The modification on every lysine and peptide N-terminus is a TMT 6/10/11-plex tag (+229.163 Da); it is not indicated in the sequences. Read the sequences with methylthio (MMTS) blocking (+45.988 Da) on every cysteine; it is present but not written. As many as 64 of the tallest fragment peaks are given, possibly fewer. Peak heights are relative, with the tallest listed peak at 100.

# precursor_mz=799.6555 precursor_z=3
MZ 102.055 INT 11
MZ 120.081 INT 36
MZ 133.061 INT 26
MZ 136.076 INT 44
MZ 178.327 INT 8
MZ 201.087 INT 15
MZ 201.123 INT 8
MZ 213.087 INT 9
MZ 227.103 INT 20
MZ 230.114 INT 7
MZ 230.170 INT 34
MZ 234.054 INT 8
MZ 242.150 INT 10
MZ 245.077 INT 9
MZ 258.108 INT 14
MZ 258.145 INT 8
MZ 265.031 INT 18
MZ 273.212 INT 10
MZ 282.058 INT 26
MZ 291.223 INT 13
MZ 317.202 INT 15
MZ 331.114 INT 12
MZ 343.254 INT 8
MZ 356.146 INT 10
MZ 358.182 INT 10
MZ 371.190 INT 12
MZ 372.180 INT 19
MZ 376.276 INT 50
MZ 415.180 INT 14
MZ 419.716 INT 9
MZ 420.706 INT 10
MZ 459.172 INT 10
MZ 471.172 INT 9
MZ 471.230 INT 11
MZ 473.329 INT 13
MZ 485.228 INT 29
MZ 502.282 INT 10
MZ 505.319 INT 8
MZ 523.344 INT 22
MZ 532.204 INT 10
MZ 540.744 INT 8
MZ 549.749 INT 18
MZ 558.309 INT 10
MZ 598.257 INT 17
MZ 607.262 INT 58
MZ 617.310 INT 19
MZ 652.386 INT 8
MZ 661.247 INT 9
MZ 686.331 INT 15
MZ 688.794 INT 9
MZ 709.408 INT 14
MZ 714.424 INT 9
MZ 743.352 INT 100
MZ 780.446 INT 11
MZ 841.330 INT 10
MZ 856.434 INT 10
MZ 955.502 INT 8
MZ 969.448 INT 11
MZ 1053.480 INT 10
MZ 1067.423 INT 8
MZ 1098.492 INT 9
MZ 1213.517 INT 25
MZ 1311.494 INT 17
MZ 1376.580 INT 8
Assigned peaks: y1 +N at 133.061, y2 +C at 282.058, b4 at 502.282, b5 +D at 617.310, b7 +S(ph)G at 841.330, b9 +PE at 1067.423, b11 +ED at 1311.494, y2-NH3 at 265.031, b6-H3PO4 at 686.331, b7-H3PO4 at 743.352, b9-H3PO4 at 969.448, b10-H3PO4 at 1098.492, b11-H3PO4 at 1213.517, b12-H3PO4 at 1376.580, int(LGA) at 242.150, int(GAE) at 258.108, int(SLG) at 258.145, int(PEE) at 356.146, int(LGAE) at 371.190, int(PEED) at 471.172, Imm-E at 102.055, Imm-Y at 136.076, cleaved tag at 230.170
ID: GTGGDS(ph)GPEEDYLSLGAEACN
Probability correct: 99%
Precursor mass error: +2.4 ppm; From protein: Synaptopodin-2 (Synpo2, Q91YE8); Residues: 714-734; Species: Mus musculus; Observed mass: 2395.945 Da; Cleavage: one end was not made by the enzyme; Residues whose order the peaks leave open: G1-G4, S6-G7, P8-E9, E10-D11, Y12-A19

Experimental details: Taxonomy: Mus musculus. The sample: strain: C57BL/6J; material: quadriceps muscle; extract: TiO2 phosphopeptide enrichment (acetyl-lysine flow-through); sex: male; mixed groups: young, aged, aged + Corylin, pooled reference. Digestion enzyme: trypsin. The spectra were recorded on Orbitrap Fusion Lumos.